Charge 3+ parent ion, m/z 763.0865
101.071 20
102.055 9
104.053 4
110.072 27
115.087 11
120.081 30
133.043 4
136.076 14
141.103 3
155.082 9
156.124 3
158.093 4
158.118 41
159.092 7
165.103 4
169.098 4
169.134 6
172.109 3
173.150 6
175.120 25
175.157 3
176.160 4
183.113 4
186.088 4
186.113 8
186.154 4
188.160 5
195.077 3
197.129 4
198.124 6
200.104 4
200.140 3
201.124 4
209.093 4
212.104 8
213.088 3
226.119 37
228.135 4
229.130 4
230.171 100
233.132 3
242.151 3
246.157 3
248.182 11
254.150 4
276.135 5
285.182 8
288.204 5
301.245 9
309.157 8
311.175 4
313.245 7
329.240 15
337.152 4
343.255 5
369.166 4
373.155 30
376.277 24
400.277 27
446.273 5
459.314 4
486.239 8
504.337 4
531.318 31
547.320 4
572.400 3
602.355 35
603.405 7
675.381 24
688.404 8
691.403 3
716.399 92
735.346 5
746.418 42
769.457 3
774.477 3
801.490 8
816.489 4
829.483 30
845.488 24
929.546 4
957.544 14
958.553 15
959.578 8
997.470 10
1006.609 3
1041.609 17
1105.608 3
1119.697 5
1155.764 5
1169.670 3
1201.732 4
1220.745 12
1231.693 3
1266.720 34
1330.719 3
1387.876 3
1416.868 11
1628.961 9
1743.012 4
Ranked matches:
- [TMT6plex]-VAMANIQPQM[Oxidation]LVAGATSIAR	0.99
Calculated monoisotopic mass: 2286.2391 Da
Mass error: -0.6 ppm
Explained intensity: 57%
Cleavages seen: 15 of 19
Source protein: Vinculin (VCL, P18206)
Species: Homo sapiens
Measured neutral mass: 2286.238 Da
Labelled peaks: intact tag 230.171 | b5 716.399 | y8 746.418 | b4 602.355 | y13-CH4SO 1266.720 | b3 531.318 | b6 829.483 | int PQM[Oxidation] 373.155 | b2 400.277 | y1 175.120 | y9 845.488 | y7 675.381 | Imm-Q 101.071 | y11-CH4SO 1041.609 | b7 iso1 958.553 | b1 329.240 | b7 957.544 | a1 301.245 | a6 801.490 | a5 688.404 | int PQM[Oxidation]L 486.239 | y4 446.273 | y1-NH3 158.093 | y5 547.320 | int VAG 228.135 | int AGA 200.104 | y2-NH3 229.130 | Imm-M 104.053 | a7 929.546 | y11 1105.608 | y13 1330.719 | y12-CH4SO 1169.670 | y2 246.157

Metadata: The biological material was derived from Homo sapiens. Tryptic digestion, TMT 10-plex labelling of eight samples, pooling, basic reversed-phase HPLC into 12 fractions; each fraction analysed directly for proteome and after phosphopeptide enrichment; HCD on Q Exactive HF-X; MaxQuant/Andromeda peak lists. Recorded for this sample: strain: iPSC line with NKX2-1 GFP and SFTPC tdTomato reporters; material: iPSC-derived alveolar epithelial type 2 cells; genotype: doxycycline-inducible KRAS G12D in AAVS1; extract: whole proteome; tmt mix: doxycycline vs vehicle. Digest: trypsin. Which instrument? Q Exactive HF-X. The peak lists were processed by MaxQuant, which moves fragments of known charge to their 1+ m/z.